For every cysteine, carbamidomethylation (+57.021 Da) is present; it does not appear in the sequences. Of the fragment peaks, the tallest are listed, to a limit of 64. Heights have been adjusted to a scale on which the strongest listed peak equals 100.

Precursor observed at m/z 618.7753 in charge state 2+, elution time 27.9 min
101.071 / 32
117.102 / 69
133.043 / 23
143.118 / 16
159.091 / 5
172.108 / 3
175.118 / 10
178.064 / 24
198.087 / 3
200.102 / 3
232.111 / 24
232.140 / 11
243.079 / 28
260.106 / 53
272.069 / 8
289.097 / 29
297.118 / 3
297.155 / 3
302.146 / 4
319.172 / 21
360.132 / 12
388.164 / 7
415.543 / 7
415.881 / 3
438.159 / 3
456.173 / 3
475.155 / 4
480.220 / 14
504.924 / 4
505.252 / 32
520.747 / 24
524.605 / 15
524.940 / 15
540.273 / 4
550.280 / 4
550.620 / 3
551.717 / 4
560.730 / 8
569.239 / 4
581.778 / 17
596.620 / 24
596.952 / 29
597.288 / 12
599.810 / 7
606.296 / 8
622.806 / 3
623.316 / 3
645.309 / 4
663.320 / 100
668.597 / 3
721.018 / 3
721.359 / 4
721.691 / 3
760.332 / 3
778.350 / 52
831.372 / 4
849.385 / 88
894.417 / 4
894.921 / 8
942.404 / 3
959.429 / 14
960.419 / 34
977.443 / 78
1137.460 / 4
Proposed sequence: VCQADGTWSGR (99%)
Modified residues: only the fixed ones; Formula: C50H77N17O18S; Calculated mass: 1235.5353 Da; Precursor error: +0.6 ppm; Cleavages seen: 10 of 10; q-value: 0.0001; Neutral mass: 1235.536 Da
Fragment assignments:
101.071 / 32 "Imm-Q"
117.102 / 69 "unknown"
133.043 / 23 "Imm-C(cam)"
143.118 / 16 "unknown"
159.091 / 5 "Imm-W"
172.108 / 3 "int QA-28"
175.118 / 10 "y1"
178.064 / 24 "unknown"
198.087 / 3 "unknown"
200.102 / 3 "int QA"
232.111 / 24 "a2"
232.140 / 11 "y2"
243.079 / 28 "unknown"
260.106 / 53 "b2"
272.069 / 8 "unknown"
289.097 / 29 "int CQ"
297.118 / 3 "unknown"
297.155 / 3 "unknown"
302.146 / 4 "y3-17"
319.172 / 21 "y3"
360.132 / 12 "int CQA"
388.164 / 7 "b3"
415.543 / 7 "unknown"
415.881 / 3 "unknown"
438.159 / 3 "unknown"
456.173 / 3 "unknown"
475.155 / 4 "unknown"
480.220 / 14 "y9-18^2"
504.924 / 4 "unknown"
505.252 / 32 "y4"
520.747 / 24 "unknown"
524.605 / 15 "unknown"
524.940 / 15 "unknown"
540.273 / 4 "unknown"
550.280 / 4 "unknown"
550.620 / 3 "unknown"
551.717 / 4 "unknown"
560.730 / 8 "y10-17^2"
569.239 / 4 "y10^2"
581.778 / 17 "unknown"
596.620 / 24 "unknown"
596.952 / 29 "unknown"
597.288 / 12 "unknown"
599.810 / 7 "unknown"
606.296 / 8 "y5"
622.806 / 3 "unknown"
623.316 / 3 "unknown"
645.309 / 4 "y6-18"
663.320 / 100 "y6"
668.597 / 3 "unknown"
721.018 / 3 "unknown"
721.359 / 4 "unknown"
721.691 / 3 "unknown"
760.332 / 3 "y7-18"
778.350 / 52 "y7"
831.372 / 4 "y8-18"
849.385 / 88 "y8"
894.417 / 4 "unknown"
894.921 / 8 "unknown"
942.404 / 3 "unknown"
959.429 / 14 "y9-18"
960.419 / 34 "y9-17"
977.443 / 78 "y9"
1137.460 / 4 "unknown"

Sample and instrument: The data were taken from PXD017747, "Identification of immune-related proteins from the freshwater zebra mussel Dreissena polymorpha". organism=Dreissena polymorpha. Cleavage enzyme: trypsin. Instrument | Q Exactive HF.